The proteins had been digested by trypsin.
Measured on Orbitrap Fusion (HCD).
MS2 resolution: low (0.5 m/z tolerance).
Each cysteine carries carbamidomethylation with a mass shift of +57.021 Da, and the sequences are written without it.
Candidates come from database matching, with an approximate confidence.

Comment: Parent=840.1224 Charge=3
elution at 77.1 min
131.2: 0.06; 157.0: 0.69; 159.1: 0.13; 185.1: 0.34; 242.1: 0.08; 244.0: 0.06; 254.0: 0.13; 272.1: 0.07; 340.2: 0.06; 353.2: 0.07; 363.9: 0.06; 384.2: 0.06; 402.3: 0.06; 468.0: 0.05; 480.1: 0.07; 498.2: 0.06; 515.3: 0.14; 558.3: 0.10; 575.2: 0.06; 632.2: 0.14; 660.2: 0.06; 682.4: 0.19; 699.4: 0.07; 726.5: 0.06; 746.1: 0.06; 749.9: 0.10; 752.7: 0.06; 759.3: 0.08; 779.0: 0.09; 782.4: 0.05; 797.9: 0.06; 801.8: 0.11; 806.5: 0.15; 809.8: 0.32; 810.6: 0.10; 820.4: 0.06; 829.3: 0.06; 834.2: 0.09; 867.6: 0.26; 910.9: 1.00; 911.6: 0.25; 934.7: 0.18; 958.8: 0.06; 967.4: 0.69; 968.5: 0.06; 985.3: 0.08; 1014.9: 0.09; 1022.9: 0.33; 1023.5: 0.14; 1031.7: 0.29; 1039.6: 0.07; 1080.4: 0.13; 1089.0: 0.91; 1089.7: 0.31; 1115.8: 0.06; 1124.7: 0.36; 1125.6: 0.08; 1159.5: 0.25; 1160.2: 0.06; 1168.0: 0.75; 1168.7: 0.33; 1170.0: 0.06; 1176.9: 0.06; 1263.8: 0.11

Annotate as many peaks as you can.
y3	402.3
y6	806.5
y7	934.7
y7++	468.0
y10++	632.2
y13++	809.8
y15++	910.9
y16++	967.4
y18++	1089.0
y19+++	749.9
y20++	1168.0
y20+++	779.0
b2	185.1
b3	272.1
b7	699.4
b7-NH3	682.4
a6	558.3
a2 or y1-H2O	157.0
precursor-H2O+++	834.2

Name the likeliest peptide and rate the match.
ALSADQLSDELISLKKEQFNLR
Est. probability: 99%

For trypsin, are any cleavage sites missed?
The count is 2, after K15 and K16.